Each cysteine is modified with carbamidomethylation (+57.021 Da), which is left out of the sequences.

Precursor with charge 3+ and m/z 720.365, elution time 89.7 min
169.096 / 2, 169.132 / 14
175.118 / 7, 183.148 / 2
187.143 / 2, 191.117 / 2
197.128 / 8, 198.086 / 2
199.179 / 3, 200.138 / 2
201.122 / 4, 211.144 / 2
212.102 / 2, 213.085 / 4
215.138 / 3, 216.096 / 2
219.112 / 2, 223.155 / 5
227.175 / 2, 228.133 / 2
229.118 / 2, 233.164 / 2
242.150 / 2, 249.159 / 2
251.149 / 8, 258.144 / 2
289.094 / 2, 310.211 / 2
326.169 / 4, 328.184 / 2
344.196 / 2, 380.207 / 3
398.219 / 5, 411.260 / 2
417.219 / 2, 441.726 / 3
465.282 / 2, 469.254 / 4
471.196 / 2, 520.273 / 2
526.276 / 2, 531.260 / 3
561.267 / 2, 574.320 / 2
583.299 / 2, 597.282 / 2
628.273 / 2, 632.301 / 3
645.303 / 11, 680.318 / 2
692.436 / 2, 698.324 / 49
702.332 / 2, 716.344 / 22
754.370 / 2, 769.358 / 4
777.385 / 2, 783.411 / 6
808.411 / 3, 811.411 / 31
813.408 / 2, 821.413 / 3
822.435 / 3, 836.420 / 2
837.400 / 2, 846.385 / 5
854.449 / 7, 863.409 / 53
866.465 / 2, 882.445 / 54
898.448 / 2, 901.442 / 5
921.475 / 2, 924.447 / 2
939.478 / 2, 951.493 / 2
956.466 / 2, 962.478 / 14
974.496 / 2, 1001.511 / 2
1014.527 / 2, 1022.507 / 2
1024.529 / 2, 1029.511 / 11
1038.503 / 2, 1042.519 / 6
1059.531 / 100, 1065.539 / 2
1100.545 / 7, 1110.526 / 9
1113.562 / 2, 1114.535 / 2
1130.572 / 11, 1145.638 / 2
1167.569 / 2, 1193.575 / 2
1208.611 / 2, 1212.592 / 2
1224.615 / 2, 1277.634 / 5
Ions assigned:
  175.12 y1+ +R
  417.22 y3+ +NQ
  531.26 y4+ +N
  645.30 y5+ +N
  716.34 y6+ +A
  863.41 y7+ +F
  962.48 y8+ +V
  1059.53 y9+ +P
  1130.57 y10+ +A
  1277.63 y11+ +F
  251.15 b2+ +HI
  398.22 b3+ +F
  469.25 b4+ +A
  526.28 b5+ +G
  583.30 b6+ +G
  698.32 b7+ +D
  811.41 b8+ +I
  882.45 b9+ +A
  441.73 b9++
  1029.51 b10+ +F
  1100.55 b11+ +A
  628.27 y5-NH3+
  846.39 y7-NH3+
  837.40 y16-NH3++
  380.21 b3-H2O+
  680.32 b7-H2O+
  223.16 a2+
  783.41 a8+
  854.45 a9+
  1001.51 a10+
  169.10 internal AP
  169.13 internal PV-CO
  191.12 internal FA-CO
  197.13 internal PV
  201.12 internal DI-CO
  219.11 internal FA
  229.12 internal DI
  344.20 internal PVF
  471.20 internal NNNQ
Possible peptides:
  HIFAGGDIAFAPVFANNNQR, 0.99
PTMs: none
Chemical formula: C98H143N29O27
Calculated mass: 2158.0708 Da
Share of listed intensity explained: 77%
Bond coverage: 17 of 19
Residues whose order the peaks leave open: H1-I2, N18-Q19

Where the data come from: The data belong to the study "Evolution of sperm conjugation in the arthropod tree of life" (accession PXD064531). Conditions of this sample: organism: Cuerna striata; material: spermatostyles (pooled from several males); extract: SDS-PAGE gel slice, in-gel tryptic digest; fraction: gel slice 3. enzyme=trypsin. The data come from Orbitrap Fusion Lumos.